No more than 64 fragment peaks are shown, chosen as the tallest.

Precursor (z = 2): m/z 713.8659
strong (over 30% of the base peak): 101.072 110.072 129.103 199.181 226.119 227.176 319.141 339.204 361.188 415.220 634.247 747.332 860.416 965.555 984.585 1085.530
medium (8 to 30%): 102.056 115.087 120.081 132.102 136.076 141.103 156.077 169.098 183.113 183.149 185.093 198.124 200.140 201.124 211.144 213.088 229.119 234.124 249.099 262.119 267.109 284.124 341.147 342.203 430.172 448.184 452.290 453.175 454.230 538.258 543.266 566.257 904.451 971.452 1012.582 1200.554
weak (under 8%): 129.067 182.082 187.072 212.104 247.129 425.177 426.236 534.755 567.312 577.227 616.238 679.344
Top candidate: ILDPQIIGEEHY [99%]
PTMs: none | Calculated monoisotopic mass: 1425.7140 Da | Bond coverage: 9 of 11 | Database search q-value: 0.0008 | Species: Nitrospira moscoviensis | Measured neutral mass: 1425.717 Da | Termini: one end was not made by the enzyme | Residues whose order the peaks leave open: P4-Q5
Peak annotations: 101.072 -> imm Q; 102.056 -> imm E; 110.072 -> imm H; 136.076 -> imm Y; 182.082 -> y1; 199.181 -> a2; 227.176 -> b2; 319.141 -> y2; 339.204 -> int. PQI; 341.147 -> int. DPQ; 342.203 -> b3; 430.172 -> y3-H2O; 448.184 -> y3; 452.290 -> int. PQII; 453.175 -> int. GEEH; 454.230 -> int. LDPQ; 534.755 -> y9-NH3++; 543.266 -> y9++; 567.312 -> b5; 577.227 -> y4; 616.238 -> y5-H2O; 634.247 -> y5; 747.332 -> y6; 860.416 -> y7; 971.452 -> y8-NH3; 1085.530 -> y9; 1200.554 -> y10

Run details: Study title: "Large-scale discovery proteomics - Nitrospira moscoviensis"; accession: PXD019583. Sample source (organism): Nitrospira moscoviensis. Sample details: strain: M-1; genome: NZ_CP011801.1; material: cells; medium: NOB mineral salts medium with nitrite; setting: membrane bioreactor, steady state; extract: membrane protein fraction (DDM solubilised). The protease used was chymotrypsin. Acquisition instrument: Q Exactive.